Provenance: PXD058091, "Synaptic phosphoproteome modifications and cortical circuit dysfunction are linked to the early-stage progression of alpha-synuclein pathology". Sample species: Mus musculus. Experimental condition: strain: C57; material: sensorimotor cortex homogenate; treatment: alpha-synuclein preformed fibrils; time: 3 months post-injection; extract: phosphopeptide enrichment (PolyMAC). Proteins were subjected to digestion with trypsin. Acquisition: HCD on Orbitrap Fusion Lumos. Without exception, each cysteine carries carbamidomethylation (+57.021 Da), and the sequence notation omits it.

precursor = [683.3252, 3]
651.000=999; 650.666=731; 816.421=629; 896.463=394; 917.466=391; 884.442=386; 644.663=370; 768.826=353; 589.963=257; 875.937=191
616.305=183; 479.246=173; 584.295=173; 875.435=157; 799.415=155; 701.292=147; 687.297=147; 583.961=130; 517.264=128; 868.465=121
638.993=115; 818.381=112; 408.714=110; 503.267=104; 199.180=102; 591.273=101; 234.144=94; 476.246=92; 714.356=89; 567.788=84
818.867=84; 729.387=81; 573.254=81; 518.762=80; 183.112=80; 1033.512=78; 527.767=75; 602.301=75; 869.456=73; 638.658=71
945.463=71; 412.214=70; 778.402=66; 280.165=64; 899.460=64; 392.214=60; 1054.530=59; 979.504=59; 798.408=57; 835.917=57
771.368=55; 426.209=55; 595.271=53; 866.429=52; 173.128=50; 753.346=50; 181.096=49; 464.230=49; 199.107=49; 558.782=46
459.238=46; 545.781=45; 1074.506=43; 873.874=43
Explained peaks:
651.000: precursor-H3PO4+++ isotope
650.666: precursor-H3PO4+++
816.421: y8
896.463: b8-H3PO4
917.466: y9
884.442: y16++
589.963: y16+++
875.937: y16-H2O++ isotope
616.305: y6
479.246: y5
875.435: y16-H2O++
517.264: b9-H3PO4++
408.714: y8++
234.144: y2
714.356: int. PDRTPF
567.788: b10-H3PO4++
729.387: y7
518.762: y10-H2O++
183.112: b2-H3PO4
1033.512: b9-H3PO4
527.767: y10++
778.402: y14++
280.165: b3-H3PO4
899.460: y9-H2O
392.214: y4
1054.530: y10
798.408: y8-H2O
835.917: y15++
181.096: int. TP-H2O
199.107: int. TP
459.238: y9++
Rank 1: S[Phospho]LPDRTPFHTSLHSGTSK
Confidence in the match: 99%
Alternatives: none
Mods: phosphorylation on S1
Molecular formula: C85H135N26O31P
Calculated mass: 2046.9524 Da
Share of listed intensity explained: 64%
Bonds covered: 11 of 17
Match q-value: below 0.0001
Observed mass: 2046.954 Da
Stretches of unproven order: S1-L2, R5-F8, G15-T16, S17-K18